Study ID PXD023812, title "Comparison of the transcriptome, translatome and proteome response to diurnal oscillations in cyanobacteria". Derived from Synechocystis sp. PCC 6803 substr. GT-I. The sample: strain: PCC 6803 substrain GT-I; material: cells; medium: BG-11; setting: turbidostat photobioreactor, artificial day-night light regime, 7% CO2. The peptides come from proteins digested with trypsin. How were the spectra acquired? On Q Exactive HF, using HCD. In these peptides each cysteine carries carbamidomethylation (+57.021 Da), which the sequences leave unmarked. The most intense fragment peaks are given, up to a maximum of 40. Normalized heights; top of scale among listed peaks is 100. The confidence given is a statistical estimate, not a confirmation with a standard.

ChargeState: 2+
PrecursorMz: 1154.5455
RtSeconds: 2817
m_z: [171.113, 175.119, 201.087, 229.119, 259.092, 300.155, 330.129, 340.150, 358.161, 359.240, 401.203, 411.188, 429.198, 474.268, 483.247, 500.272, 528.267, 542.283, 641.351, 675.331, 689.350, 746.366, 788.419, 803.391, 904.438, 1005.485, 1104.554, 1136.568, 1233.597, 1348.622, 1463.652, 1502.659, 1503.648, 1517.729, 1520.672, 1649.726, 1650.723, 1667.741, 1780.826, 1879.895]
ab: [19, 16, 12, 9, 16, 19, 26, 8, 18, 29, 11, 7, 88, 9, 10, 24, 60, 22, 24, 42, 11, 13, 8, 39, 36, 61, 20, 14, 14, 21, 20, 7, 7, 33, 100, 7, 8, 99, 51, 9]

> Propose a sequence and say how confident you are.
* VAEEVIFGDDEVTTGAGNDIEK | 0.99

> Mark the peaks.
| m/z | ion |
|---|---|
| 675.331 | y6 |
| 746.366 | y7 |
| 803.391 | y8 |
| 904.438 | y9 |
| 1005.485 | y10 |
| 1104.554 | y11 |
| 1233.597 | y12 |
| 1348.622 | y13 |
| 1463.652 | y14 |
| 1520.672 | y15 |
| 1667.741 | y16 |
| 1780.826 | y17 |
| 1879.895 | y18 |
| 171.113 | b2 |
| 300.155 | b3 |
| 429.198 | b4 |
| 528.267 | b5 |
| 641.351 | b6 |
| 788.419 | b7 |
| 1502.659 | y15-H2O |
| 1503.648 | y15-NH3 |
| 1649.726 | y16-H2O |
| 1650.723 | y16-NH3 |
| 411.188 | b4-H2O |
| 401.203 | a4 |
| 500.272 | a5 |
| 201.087 | internal-AE |
| 229.119 | internal-EV |
| 259.092 | internal-EE |
| 330.129 | internal-AEE |
| 340.150 | internal-EEV-H2O |
| 358.161 | internal-EEV |

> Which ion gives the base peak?
For m/z 1520.672, the assignment is y15: the last 15 residues (GDDEVTTGAGNDIEK), charge 1+.

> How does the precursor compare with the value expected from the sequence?
Computed m/z 1154.5450, giving +0.4 ppm error.

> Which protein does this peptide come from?
ATP-dependent zinc metalloprotease FtsH 1 (ftsH1, P73179), residues 532 to 553.